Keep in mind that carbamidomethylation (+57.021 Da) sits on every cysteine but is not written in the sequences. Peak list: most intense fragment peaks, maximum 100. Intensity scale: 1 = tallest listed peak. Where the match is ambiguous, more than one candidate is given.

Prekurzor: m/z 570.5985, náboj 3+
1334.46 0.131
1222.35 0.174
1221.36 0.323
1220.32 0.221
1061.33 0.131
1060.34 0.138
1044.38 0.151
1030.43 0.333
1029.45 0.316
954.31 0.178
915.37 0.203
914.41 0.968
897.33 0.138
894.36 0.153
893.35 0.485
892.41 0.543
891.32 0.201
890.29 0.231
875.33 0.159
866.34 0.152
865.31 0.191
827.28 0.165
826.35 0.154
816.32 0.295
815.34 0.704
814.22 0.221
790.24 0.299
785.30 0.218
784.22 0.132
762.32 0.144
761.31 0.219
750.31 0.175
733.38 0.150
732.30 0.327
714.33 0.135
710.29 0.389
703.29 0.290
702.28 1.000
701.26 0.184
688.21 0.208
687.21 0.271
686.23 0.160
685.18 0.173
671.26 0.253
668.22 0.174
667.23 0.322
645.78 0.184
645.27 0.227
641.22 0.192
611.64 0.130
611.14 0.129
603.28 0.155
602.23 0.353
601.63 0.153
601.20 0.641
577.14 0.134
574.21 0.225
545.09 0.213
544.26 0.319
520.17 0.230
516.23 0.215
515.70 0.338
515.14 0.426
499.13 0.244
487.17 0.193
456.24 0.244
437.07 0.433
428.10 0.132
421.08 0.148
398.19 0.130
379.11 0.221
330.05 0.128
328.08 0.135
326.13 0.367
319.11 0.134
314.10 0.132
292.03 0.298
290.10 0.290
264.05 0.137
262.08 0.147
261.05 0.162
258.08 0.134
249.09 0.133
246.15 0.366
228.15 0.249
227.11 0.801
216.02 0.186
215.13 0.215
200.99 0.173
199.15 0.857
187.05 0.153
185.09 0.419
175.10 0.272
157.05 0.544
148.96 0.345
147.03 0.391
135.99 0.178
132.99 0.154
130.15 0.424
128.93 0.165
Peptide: MCEFLHCSATNIVK (prob. 99%)
PTMs: only the fixed ones
Chemical formula: C72H116N20O22S3
Monoisotopic mass: 1708.7735 Da
Precursor error: +0.1 ppm
Explained intensity: 18%
Backbone bonds with an ion: 8 of 13
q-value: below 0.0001
Neutral mass: 1708.774 Da
Assignments:
147.03	y1
246.15	y2
264.05	a2
292.03	b2
421.08	b3
456.24	y4-NH3
515.14	y9²⁺
574.21	y5
645.27	y6 or y11²⁺
667.23	b11-H2O²⁺
710.29	y12²⁺
732.30	y7
733.38	y7+i
790.24	y13²⁺ or a6
892.41	y8
1029.45	y9

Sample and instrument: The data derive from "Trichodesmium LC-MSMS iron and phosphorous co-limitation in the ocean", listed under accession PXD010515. The sample originates from Trichodesmium erythraeum IMS101. Recorded for this sample: strain: IMS101. The sample was digested using trypsin. The spectra were recorded on Orbitrap Fusion. MS2 resolution: low (0.5 m/z tolerance).